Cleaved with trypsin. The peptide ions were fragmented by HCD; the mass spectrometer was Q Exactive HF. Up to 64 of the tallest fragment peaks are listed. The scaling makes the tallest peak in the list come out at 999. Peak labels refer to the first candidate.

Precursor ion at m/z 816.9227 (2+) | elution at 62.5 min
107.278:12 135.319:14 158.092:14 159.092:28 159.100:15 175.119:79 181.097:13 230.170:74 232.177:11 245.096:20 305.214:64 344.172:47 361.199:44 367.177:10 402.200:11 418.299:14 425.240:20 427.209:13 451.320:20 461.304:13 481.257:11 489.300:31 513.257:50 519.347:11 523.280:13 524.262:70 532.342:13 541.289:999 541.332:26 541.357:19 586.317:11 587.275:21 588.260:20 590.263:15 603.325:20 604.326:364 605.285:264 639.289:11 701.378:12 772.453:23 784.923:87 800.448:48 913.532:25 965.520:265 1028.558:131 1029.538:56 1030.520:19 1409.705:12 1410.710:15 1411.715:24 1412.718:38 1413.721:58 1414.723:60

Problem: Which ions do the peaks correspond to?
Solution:
175.119: y1
361.199: y2
605.285: y4
489.300: b2
604.326: b3
701.378: b4
800.448: b5
913.532: b6
1028.558: b7
158.092: y1-NH3
344.172: y2-NH3
541.289: y4-CH4SO
587.275: y4-H2O
588.260: y4-NH3
965.520: y8-CH4SO
586.317: b3-H2O
461.304: a2
772.453: a5
784.923: parent-CH4SO(2+)
425.240: internal DPVL
159.092: imm(W)
305.214: cleaved tag

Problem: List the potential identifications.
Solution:
1. [TMTpro]-PSDPVLDPM[Oxidation]WR: secure

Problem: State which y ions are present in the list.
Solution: y1, y2 and y4.